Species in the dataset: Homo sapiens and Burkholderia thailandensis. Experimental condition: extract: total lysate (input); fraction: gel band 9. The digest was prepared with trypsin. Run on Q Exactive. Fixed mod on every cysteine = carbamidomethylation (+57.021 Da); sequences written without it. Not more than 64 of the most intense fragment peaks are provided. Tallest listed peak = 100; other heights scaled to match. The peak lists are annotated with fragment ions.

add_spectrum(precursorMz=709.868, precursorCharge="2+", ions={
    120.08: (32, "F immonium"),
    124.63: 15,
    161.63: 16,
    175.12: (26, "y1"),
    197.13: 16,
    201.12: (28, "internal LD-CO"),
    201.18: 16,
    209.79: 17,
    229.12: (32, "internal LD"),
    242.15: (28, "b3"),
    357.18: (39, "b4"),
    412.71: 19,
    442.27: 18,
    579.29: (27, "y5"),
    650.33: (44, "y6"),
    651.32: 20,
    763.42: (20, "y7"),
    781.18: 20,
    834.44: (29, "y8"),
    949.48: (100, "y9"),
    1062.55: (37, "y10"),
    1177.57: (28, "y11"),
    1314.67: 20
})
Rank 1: GALDIDALADAFAR (prob. 0.99)
PTMs: none | Formula: C62H99N17O21 | Matched intensity: 73% | Backbone bonds with an ion: 8 of 13 | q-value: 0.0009 | Protein match: Amino acid adenylation domain protein (C7S16_0597, A0AAW9D4U0) | Protein positions: 1187-1200 | Taxon: Burkholderia thailandensis | Order taken from the database: G1-L3, D10-A13